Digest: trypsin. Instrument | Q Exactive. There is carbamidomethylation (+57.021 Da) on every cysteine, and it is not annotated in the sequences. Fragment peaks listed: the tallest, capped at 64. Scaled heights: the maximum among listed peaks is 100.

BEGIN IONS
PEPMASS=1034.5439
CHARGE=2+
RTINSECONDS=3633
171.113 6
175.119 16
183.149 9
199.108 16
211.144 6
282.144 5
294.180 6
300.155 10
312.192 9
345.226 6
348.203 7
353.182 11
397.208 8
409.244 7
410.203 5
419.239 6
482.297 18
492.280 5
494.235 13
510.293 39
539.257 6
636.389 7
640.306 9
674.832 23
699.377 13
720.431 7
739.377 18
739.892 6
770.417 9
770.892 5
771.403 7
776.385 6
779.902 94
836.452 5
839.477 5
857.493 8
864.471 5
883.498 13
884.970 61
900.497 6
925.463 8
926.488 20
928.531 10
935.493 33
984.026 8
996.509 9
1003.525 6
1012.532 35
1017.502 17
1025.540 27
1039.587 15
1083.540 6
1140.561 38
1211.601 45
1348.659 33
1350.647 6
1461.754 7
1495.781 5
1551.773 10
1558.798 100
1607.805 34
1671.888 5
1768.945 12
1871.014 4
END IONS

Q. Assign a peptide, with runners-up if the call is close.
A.
1. TPTPIPLHAGSASVVTSGGYR (confidence 0.99)

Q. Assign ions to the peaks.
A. 171.113 -> a2 | 175.119 -> y1 | 183.149 -> PI-CO internal | 199.108 -> b2 | 211.144 -> PI internal | 282.144 -> b3-H2O | 294.180 -> TPI-H2O internal | 300.155 -> b3 | 312.192 -> TPI internal | 348.203 -> PLH internal | 397.208 -> b4 | 409.244 -> PTPI internal | 419.239 -> PLHA internal | 482.297 -> a5 | 492.280 -> b5-H2O | 510.293 -> b5 | 539.257 -> y5 | 640.306 -> y6 | 674.832 -> y14^2+ | 720.431 -> b7 | 739.377 -> y7 | 770.892 -> y16-H2O^2+ | 779.902 -> y16^2+ | 836.452 -> y17^2+ | 839.477 -> b8-H2O | 857.493 -> b8 | 884.970 -> y18^2+ | 925.463 -> y9 | 926.488 -> y19-H2O^2+ | 928.531 -> b9 | 935.493 -> y19^2+ | 984.026 -> y20^2+ | 996.509 -> y10 | 1025.540 -> prec-H2O^2+ | 1083.540 -> y11 | 1140.561 -> y12 | 1211.601 -> y13 | 1348.659 -> y14 | 1461.754 -> y15 | 1558.798 -> y16 | 1671.888 -> y17 | 1768.945 -> y18

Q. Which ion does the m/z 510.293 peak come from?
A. The peak at m/z 510.293 belongs to b5, i.e. the first 5 residues (TPTPI), charge 1+.